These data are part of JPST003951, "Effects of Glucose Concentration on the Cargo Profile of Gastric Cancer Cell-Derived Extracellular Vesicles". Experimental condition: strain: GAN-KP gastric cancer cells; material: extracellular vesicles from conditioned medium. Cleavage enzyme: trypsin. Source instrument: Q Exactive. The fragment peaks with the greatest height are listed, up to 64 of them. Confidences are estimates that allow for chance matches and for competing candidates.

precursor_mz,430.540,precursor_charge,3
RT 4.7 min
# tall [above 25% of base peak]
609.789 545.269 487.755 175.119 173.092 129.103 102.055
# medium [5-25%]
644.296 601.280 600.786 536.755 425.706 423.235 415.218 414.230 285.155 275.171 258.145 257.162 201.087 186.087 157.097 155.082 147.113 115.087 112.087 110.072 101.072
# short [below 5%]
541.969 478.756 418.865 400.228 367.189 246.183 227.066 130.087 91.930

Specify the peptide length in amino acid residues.
Residue count: 10.

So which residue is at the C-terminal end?
Arginine, R.

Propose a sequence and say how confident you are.
1. AEDEQREKER: confident

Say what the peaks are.
545.269 y8(2+); 173.092 a2; 175.119 y1; 102.055 E immonium; 609.789 y9(2+); 487.755 y7(2+); 258.145 int(EK); 423.235 y6(2+); 601.280 y9-NH3(2+); 201.087 b2; 414.230 y6-H2O(2+); 101.072 Q immonium; 600.786 y9-H2O(2+); 112.087 R-NH3 immonium; 536.755 y8-NH3(2+)

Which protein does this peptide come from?
Gag protein (Q6YIY0), residues 455 to 464.